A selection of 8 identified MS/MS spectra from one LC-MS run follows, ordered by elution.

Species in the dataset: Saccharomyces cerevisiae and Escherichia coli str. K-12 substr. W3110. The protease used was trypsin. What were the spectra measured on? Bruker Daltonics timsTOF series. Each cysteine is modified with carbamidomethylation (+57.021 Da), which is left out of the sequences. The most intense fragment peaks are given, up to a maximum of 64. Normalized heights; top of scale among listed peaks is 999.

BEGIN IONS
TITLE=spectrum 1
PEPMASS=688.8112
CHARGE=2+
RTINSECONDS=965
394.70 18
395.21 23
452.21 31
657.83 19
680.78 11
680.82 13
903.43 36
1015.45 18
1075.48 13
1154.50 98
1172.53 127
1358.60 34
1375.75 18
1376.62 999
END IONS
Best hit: GFPGDDEEAQRR
Estimated probability: 90%
PTMs: none; Elemental formula: C56H85N19O22; Intensity explained: 91%; Bond coverage: 4 of 11; From protein: Exodeoxyribonuclease III (xthA, P09030); Order not fixed by the main ion series: G1-F2, G4-D5, E7-R12
Fragment ions: 394.70 (y6++), 452.21 (y7++), 903.43 (y7+), 1075.48 (y9+), 1154.50 (y10-H2O+), 1172.53 (y10+), 1376.62 (p+)

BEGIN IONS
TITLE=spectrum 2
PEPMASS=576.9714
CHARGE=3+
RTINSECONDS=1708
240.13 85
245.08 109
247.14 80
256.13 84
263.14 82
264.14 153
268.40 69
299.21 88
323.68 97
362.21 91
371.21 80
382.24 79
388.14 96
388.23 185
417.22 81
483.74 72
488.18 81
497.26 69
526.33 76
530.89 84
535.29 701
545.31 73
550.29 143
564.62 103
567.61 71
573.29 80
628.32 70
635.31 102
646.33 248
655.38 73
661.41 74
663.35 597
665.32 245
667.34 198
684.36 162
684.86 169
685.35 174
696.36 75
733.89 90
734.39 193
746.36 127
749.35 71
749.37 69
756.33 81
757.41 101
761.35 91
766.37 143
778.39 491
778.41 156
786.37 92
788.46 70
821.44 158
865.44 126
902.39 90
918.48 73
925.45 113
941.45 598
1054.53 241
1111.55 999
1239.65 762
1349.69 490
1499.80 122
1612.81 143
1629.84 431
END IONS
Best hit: VYVQKGIYDQFVNR
Estimated probability: 99%
PTMs: none; Elemental formula: C80H121N21O22; Intensity explained: 60%; Bond coverage: 11 of 13; From protein: Lactaldehyde dehydrogenase (aldA, P25553); Order not fixed by the main ion series: V12-R14
Fragment ions: 247.14 (int FV), 263.14 (b2+), 362.21 (b3+), 371.21 (y3-NH3+), 388.23 (y3+), 535.29 (y4+), 646.33 (y5-NH3+), 663.35 (y5+), 684.36 (y11++), 684.86 (y11++ 13C), 733.89 (y12++), 761.35 (y6-NH3+), 778.39 (y6+), 788.46 (b7+), 941.45 (y7+), 1054.53 (y8+), 1111.55 (y9+), 1239.65 (y10+), 1349.69 (y11-H2O+), 1612.81 (y13-NH3+), 1629.84 (y13+)

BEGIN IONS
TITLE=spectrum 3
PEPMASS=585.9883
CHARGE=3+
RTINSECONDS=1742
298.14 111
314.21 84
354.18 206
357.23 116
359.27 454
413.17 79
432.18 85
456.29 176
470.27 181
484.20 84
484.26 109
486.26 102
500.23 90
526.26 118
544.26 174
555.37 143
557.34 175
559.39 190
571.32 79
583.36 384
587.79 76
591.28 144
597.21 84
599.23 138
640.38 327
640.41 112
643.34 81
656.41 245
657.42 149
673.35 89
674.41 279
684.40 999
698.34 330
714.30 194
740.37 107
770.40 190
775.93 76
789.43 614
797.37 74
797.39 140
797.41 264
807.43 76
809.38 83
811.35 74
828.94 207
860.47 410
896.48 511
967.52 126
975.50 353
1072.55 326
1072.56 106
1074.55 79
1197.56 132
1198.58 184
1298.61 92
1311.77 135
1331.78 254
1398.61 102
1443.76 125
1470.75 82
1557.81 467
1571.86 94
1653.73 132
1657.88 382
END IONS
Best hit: VVDRLTPDADDTVLVK
Estimated probability: 99%
PTMs: none; Elemental formula: C76H130N20O27; Intensity explained: 53%; Bond coverage: 12 of 15; From protein: Enterobactin synthase component B (entB, P0ADI5); Order not fixed by the main ion series: D3-R4, L14-K16
Fragment ions: 314.21 (int TVL), 359.27 (y3+), 470.27 (b4+), 484.26 (b9++), 486.26 (int DRLT), 555.37 (a5+), 559.39 (y5+), 583.36 (b5+), 656.41 (y6-H2O+), 674.41 (y6+), 684.40 (b6+), 770.40 (y14-H2O++), 789.43 (y7+), 828.94 (y15++), 860.47 (y8+), 896.48 (b8+), 967.52 (b9+), 975.50 (y9+), 1072.55 (y10+), 1197.56 (b11+), 1298.61 (b12+), 1557.81 (y14+)

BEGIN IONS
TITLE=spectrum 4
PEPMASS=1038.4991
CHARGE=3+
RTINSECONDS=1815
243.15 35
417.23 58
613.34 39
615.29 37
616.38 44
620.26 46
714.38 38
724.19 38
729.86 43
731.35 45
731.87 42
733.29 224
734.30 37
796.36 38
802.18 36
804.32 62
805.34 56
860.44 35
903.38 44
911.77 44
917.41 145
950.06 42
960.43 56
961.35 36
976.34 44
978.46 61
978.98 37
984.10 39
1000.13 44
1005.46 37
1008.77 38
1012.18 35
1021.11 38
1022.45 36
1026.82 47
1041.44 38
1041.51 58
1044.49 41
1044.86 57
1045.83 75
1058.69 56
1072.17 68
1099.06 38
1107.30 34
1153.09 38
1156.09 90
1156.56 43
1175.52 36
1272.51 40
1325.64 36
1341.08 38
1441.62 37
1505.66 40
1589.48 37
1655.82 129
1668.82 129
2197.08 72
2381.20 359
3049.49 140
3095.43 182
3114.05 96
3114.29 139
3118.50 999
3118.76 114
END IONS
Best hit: KNQLEVM[+15.9949]REQDAPITADQLLAPCDGER
Estimated probability: 90%
PTMs: oxidation on M7; Elemental formula: C128H213N39O47S2; Intensity explained: 27%; Bond coverage: 8 of 26; From protein: Malate synthase A (aceB, P08997); Order not fixed by the main ion series: K1-N2, Q3-E5, V6-A12, P13-I14, T15-D17, Q18-L19, P22-R27
Fragment ions: 243.15 (b2+), 613.34 (b5+), 729.86 (b12++), 733.29 (y6+), 804.32 (y7+), 917.41 (y8+), 978.46 (b17++), 1099.06 (b19++), 1655.82 (y15+), 1668.82 (b14+), 2197.08 (b19+), 2381.20 (b21+)

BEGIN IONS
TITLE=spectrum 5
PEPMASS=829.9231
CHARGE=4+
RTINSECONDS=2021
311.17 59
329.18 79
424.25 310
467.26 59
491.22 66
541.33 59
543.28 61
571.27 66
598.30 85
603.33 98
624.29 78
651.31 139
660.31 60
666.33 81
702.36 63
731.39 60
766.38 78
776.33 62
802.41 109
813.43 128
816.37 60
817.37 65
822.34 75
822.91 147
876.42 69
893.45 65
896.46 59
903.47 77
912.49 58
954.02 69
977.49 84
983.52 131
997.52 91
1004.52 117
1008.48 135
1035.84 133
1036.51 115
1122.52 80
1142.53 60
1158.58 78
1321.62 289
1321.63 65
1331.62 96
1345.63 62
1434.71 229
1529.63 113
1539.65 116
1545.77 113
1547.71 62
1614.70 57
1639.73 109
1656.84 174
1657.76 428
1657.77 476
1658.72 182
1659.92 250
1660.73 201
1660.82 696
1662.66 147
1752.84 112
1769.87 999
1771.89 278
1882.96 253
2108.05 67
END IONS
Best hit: VLYEKQDTAGSELLPQAKDPETTAQWIER
Estimated probability: 90%
PTMs: none; Elemental formula: C146H230N38O50; Intensity explained: 28%; Bond coverage: 10 of 28; From protein: Uncharacterized protein YbiB (ybiB, P30177); Order not fixed by the main ion series: V1-T8, A9-E12, P15-K18, D19-E21, W26-R29
Fragment ions: 603.33 (y4+), 731.39 (y5+), 802.41 (y6+), 903.47 (y7+), 977.49 (b8+), 1004.52 (y8+), 1321.62 (b12+), 1345.63 (y11+), 1434.71 (b13+), 1752.84 (y15-NH3+), 1769.87 (y15+), 1882.96 (y16+), 2108.05 (y18-NH3+)

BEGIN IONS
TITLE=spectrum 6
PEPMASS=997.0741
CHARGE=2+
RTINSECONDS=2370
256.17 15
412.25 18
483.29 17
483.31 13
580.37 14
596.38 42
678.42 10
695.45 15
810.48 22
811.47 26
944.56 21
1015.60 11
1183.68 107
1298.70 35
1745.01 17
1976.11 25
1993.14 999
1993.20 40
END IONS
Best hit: ALAINLVDPAAAGTVIEKAR
Estimated probability: 90%
PTMs: none; Elemental formula: C88H153N25O27; Intensity explained: 20%; Bond coverage: 7 of 19; From protein: D-galactose/methyl-galactoside binding periplasmic protein MglB (mglB, P0AEE5); Order not fixed by the main ion series: A1-A3, I4-N5, P9-A10, A12-R20
Fragment ions: 256.17 (b3+), 483.29 (b5+), 596.38 (b6+), 678.42 (b7-NH3+), 695.45 (b7+), 810.48 (b8+), 944.56 (y9+), 1015.60 (y10+), 1183.68 (y12+), 1298.70 (y13+)

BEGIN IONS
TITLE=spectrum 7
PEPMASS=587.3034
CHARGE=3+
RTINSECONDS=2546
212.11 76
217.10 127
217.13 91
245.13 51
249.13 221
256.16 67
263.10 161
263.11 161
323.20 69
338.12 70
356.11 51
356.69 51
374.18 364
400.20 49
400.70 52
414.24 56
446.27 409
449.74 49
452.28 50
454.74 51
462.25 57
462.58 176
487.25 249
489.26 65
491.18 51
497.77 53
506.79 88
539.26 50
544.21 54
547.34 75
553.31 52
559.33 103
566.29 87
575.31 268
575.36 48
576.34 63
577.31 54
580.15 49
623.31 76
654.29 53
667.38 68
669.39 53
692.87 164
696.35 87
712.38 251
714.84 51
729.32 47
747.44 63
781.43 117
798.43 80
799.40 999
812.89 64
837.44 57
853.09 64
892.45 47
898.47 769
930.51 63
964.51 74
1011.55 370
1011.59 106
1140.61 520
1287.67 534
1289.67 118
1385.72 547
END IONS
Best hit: FDIPFELVSHEGLTR
Estimated probability: 99%
PTMs: none; Elemental formula: C81H122N20O24; Intensity explained: 54%; Bond coverage: 10 of 14; From protein: Formyltetrahydrofolate deformylase (purU, P37051); Order not fixed by the main ion series: F1-D2, G12-R15
Fragment ions: 217.13 (int PF-CO), 245.13 (int PF), 263.10 (b2+), 356.69 (y6++), 400.20 (y7++), 446.27 (y4+), 449.74 (y8++), 462.25 (y12+++), 487.25 (int IPFE), 497.77 (y9-NH3++), 575.31 (y5+), 692.87 (y12++), 712.38 (y6+), 799.40 (y7+), 898.47 (y8+), 1011.55 (y9+), 1140.61 (y10+), 1287.67 (y11+)

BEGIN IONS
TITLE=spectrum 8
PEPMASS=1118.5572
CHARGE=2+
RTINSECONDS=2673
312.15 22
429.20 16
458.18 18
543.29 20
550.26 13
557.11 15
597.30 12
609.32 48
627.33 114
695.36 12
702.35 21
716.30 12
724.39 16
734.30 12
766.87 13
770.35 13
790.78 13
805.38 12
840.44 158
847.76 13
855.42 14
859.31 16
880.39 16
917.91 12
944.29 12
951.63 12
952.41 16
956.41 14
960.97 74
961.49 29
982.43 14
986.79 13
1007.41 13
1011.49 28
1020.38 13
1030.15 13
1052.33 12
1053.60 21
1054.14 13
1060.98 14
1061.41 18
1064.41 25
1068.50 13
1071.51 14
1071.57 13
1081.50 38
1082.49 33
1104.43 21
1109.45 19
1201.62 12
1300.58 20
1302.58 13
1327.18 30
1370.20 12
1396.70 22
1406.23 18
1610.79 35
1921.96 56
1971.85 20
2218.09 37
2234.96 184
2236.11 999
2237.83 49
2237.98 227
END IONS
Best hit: TLTPDVPVLSEEDPPGWEVR
Estimated probability: 90%
PTMs: none; Elemental formula: C100H154N24O34; Intensity explained: 52%; Bond coverage: 6 of 19; From protein: 3'(2'),5'-bisphosphate nucleotidase CysQ (cysQ, P22255); Order not fixed by the main ion series: T1-L2, P4-V6, V8-L9, S10-D13, P14-R20
Fragment ions: 609.32 (b6-H2O+), 627.33 (b6+), 724.39 (b7+), 805.38 (y14++), 840.44 (y7+), 960.97 (y17++), 1011.49 (y18++), 1300.58 (y11+), 1396.70 (b13+), 2236.11 (p+)